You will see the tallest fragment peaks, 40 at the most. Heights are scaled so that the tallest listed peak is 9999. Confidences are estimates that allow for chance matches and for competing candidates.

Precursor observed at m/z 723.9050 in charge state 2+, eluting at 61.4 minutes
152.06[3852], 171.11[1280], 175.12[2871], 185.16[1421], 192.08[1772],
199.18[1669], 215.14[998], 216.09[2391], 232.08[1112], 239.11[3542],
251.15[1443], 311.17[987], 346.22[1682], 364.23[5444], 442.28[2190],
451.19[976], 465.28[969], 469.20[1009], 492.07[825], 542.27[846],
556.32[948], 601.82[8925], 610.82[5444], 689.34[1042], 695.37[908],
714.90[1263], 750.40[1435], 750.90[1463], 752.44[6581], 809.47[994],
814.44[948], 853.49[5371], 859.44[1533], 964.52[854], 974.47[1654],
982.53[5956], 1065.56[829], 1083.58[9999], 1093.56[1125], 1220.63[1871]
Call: LIHTETPVNPIGR - 99%
Molecular formula: C64H107N19O19
Calculated monoisotopic mass: 1445.7991 Da
Mass error: -2.5 ppm
Backbone bonds with an ion: 8 of 12
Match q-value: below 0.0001
Protein match: Cys/Met metabolism PLP-dependent enzyme family protein (SPO0413, Q5LWC9)
Location: 153-165
Measured neutral mass: 1445.795 Da
Annotated peaks: y1+ at 175.12, y4+ at 442.28, y5+ at 556.32, y7+ at 752.44, y8+ at 853.49, y9+ at 982.53, y10+ at 1083.58, y11+ at 1220.63, y11++ at 610.82, b3+ at 364.23, b4+ at 465.28, b6+ at 695.37, y9-H2O+ at 964.52, y11-H2O++ at 601.82, b3-H2O+ at 346.22, a2+ at 199.18, parent-H2O++ at 714.90, int. IG at 171.11, int. HT at 239.11, int. IH at 251.15, int. PVN at 311.17, int. HTET at 469.20

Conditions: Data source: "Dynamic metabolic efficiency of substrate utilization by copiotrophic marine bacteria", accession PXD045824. Species in the dataset: Alteromonas macleodii and Ruegeria pomeroyi DSS-3. Sample details: strain: DSS-3; material: cells; medium: glucose + acetate. The peptides come from proteins digested with trypsin. Instrument = Orbitrap Fusion.